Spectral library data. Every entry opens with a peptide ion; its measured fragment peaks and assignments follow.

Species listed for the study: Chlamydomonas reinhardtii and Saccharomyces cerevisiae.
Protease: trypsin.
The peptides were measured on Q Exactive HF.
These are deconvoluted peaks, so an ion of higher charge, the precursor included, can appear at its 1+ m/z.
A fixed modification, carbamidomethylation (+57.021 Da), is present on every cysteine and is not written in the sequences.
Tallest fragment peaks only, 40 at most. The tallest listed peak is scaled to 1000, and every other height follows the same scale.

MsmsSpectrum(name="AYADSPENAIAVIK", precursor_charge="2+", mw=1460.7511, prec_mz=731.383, mz_values=[120.081, 129.103, 130.086, 134.994, 136.076, 147.113, 173.129, 175.120, 178.054, 204.135, 207.113, 210.026, 215.139, 216.098, 226.119, 235.108, 260.197, 291.167, 299.135, 327.167, 345.178, 412.179, 430.302, 440.253, 689.391, 695.369, 761.381, 832.432, 847.439, 889.479, 890.476, 905.520, 954.563, 1003.562, 1041.598, 1116.645, 1156.622, 1227.663, 1322.685, 1417.806], intensity_values=[178, 434, 152, 209, 679, 255, 146, 237, 196, 135, 1000, 317, 144, 277, 227, 750, 142, 323, 229, 566, 340, 171, 225, 396, 229, 161, 332, 188, 180, 168, 338, 182, 702, 427, 241, 172, 194, 221, 135, 250], ann=["", "y1-H2O", "y1-NH3", "", "imm(Y)", "y1", "", "", "", "", "a2", "", "", "", "", "b2", "y2", "", "", "", "", "", "y4", "", "", "", "", "", "", "", "", "", "y9", "", "y10", "", "y11", "y12", "", ""])
Chance of being right: 0.99